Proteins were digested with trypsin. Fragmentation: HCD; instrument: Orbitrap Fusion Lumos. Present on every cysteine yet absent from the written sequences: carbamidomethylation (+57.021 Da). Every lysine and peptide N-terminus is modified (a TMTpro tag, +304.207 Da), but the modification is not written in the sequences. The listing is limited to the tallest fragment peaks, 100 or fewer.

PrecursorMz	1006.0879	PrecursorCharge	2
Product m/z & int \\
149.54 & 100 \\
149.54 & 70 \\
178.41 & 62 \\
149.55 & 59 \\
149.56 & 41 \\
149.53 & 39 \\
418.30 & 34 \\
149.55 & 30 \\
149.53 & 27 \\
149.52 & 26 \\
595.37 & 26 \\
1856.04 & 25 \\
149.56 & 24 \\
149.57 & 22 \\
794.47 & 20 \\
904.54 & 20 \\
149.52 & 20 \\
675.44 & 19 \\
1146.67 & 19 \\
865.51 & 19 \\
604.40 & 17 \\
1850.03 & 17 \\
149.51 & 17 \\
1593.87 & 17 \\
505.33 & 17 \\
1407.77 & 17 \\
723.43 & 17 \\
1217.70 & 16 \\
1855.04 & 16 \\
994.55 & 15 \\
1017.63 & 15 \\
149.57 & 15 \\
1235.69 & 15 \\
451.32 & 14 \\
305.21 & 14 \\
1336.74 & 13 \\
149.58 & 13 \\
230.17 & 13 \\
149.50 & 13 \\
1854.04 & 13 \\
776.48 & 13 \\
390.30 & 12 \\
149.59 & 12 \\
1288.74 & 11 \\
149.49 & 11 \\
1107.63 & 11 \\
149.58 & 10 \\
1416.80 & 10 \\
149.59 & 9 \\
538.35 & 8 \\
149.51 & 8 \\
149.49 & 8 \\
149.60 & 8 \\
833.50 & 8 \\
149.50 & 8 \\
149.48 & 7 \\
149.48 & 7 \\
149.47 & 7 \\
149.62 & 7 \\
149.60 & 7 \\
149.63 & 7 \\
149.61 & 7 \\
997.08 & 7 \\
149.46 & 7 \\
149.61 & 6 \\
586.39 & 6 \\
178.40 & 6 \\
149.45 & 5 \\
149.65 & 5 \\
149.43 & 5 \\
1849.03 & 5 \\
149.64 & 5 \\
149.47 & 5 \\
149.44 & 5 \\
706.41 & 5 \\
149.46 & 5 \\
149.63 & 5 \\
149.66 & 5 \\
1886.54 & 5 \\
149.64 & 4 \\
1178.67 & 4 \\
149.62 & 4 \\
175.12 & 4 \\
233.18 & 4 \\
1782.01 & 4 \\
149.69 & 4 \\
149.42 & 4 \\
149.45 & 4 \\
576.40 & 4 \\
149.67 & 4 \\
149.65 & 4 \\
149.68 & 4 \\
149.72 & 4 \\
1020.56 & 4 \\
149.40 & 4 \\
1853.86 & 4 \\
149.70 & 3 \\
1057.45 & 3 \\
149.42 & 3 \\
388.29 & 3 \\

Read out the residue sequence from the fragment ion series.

The uncharged mass of the precursor at m/z 1006.0879 (2+) is 2010.161 Da.

Start at 19.018 (water plus a proton) and follow the y series from the C-terminus:
y1 451.32: +432.30 = K(+304.21)
y2 538.35: +87.03 = S
y3 595.37: +57.02 = G
y4 723.43: +128.06 = Q
y5 794.47: +71.04 = A
y6 865.51: +71.04 = A
y7 994.55: +129.04 = E
y8 1107.63: +113.08 = L/I
y9 1178.67: +71.04 = A
y10 1235.69: +57.02 = G
y11 1336.74: +101.05 = T
y12 1407.77: +71.03 = A
y14 1593.87: +186.10 = a gap, perhaps S + V
MH+ - last y ion: 417.30 = L/I with the terminal +304.21

b ions, from the N-terminus, starting at a proton (1.007):
b1 418.30: +417.29 = L/I with the terminal +304.21
b2 505.33: +87.03 = S
b3 604.40: +99.07 = V
b4 675.44: +71.04 = A
b5 776.48: +101.04 = T
b6 833.50: +57.02 = G
b7 904.54: +71.04 = A
b8 1017.63: +113.09 = L/I
b9 1146.67: +129.04 = E
b10 1217.70: +71.03 = A
b11 1288.74: +71.04 = A
b12 1416.80: +128.06 = Q
The whole peptide (MH+ - H2O) lies 576.36 above the last b ion, matching a gap, not read here

Match = ISVATGALEAAQGSK, mass (calc.) = 2010.161 Da. Caveat: nothing in these steps tells L from I.

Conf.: near certain, 99%
Fragment annotation:
418.30	b1
595.37	y3
794.47	y5
904.54	b7
675.44	b4
1146.67	b9
865.51	y6
604.40	b3
1593.87	y14
505.33	b2
1407.77	y12
723.43	y4
1217.70	b10
994.55	y7
1017.63	b8
1235.69	y10
451.32	y1
305.21	cleaved tag
1336.74	y11
776.48	b5
390.30	a1
1288.74	b11
1107.63	y8
1416.80	b12
538.35	y2
833.50	b6
997.08	prec-H2O(2+)
586.39	b3-H2O
706.41	y4-NH3
1178.67	y9
576.40	a3